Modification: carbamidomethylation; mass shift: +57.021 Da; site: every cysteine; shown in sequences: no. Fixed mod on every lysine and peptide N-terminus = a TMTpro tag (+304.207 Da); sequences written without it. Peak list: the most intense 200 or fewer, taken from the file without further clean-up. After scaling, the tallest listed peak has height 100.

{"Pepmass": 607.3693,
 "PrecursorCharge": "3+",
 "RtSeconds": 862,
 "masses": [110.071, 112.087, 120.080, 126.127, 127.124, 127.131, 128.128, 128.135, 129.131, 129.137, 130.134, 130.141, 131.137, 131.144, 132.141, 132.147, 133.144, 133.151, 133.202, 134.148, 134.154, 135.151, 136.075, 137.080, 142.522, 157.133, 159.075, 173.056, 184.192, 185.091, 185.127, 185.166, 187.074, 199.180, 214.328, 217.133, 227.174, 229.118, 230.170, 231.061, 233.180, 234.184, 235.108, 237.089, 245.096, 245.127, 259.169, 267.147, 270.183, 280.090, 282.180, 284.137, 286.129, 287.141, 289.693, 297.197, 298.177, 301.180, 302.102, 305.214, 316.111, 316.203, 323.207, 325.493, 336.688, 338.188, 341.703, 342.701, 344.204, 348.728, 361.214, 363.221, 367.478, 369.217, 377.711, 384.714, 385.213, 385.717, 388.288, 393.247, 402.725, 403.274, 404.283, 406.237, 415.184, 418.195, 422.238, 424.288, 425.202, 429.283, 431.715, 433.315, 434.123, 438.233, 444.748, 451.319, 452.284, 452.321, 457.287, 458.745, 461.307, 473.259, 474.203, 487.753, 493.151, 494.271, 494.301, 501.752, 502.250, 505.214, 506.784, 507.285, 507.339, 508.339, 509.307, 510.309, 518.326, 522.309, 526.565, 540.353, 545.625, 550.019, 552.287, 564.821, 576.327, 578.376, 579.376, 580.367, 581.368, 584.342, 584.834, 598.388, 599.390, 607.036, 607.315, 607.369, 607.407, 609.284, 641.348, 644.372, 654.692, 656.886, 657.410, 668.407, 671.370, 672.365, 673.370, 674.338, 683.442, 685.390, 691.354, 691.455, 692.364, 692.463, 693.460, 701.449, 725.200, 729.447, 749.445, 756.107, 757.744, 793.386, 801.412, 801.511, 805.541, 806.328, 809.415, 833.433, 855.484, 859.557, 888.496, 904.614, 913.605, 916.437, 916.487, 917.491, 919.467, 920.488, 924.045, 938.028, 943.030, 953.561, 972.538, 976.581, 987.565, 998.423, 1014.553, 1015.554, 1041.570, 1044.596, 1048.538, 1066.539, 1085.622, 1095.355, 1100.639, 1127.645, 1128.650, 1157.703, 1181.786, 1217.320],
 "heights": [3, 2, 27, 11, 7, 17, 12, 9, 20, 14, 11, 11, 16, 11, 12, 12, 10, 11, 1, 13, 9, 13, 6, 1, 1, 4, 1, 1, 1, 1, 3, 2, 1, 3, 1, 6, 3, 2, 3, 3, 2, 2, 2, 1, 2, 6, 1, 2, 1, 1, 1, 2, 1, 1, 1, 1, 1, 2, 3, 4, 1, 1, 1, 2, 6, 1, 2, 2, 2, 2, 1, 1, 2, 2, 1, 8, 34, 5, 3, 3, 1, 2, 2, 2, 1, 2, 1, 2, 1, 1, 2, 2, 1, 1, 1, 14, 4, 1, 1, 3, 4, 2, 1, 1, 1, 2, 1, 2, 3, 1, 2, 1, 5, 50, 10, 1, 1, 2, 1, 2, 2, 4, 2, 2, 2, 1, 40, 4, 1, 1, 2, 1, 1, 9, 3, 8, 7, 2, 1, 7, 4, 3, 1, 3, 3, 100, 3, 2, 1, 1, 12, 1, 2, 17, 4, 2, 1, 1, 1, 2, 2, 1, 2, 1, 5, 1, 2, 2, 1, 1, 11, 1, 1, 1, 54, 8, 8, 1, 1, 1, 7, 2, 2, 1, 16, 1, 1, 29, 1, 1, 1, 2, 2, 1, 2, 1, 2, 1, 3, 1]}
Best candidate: FGYPFVIIAGK
Reliability: 99%
Precursor error: -1.8 ppm; Intensity explained: 67%; Bonds covered: 9 of 10; Organism: Homo sapiens; Observed mass: 1819.086 Da
Peak labels: 120.080: Imm-F, 126.127: reporter ion, 127.124: reporter ion, 127.131: reporter ion, 128.128: reporter ion, 128.135: reporter ion, 129.131: reporter ion, 129.137: reporter ion, 130.134: reporter ion, 130.141: reporter ion, 131.137: reporter ion, 131.144: reporter ion, 132.141: reporter ion, 132.147: reporter ion, 133.144: reporter ion, 133.151: reporter ion, 134.148: reporter ion, 134.154: reporter ion, 135.151: reporter ion, 136.075: Imm-Y, 137.080: Imm-Y isotope, 157.133: int IA-CO, 185.127: int IA, 199.180: int II-CO, 217.133: int PF-CO, 227.174: int II, 245.127: int PF, 305.214: tag ion, 403.274: y5++, 424.288: a1, 451.319: y1, 452.284: b1, 452.321: y1 isotope, 508.339: y2, 509.307: b2, 510.309: b2 isotope, 579.376: y3, 607.369: precursor+++, 644.372: a3, 672.365: b3, 673.370: b3 isotope, 692.463: y4, 693.460: y4 isotope, 805.541: y5, 888.496: a5, 904.614: y6, 916.487: b5, 917.491: b5 isotope, 987.565: a6, 1015.554: b6, 1100.639: a7, 1128.650: b7

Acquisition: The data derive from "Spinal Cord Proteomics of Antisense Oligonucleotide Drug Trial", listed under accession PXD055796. Origin (species): Homo sapiens. Sample details: run type: fraction series; material: spinal cord tissue; extract: high-pH reversed-phase peptide fraction; fraction: 58. The digestion used trypsin. The fragmentation method was HCD, and the measurements were made on Orbitrap Astral.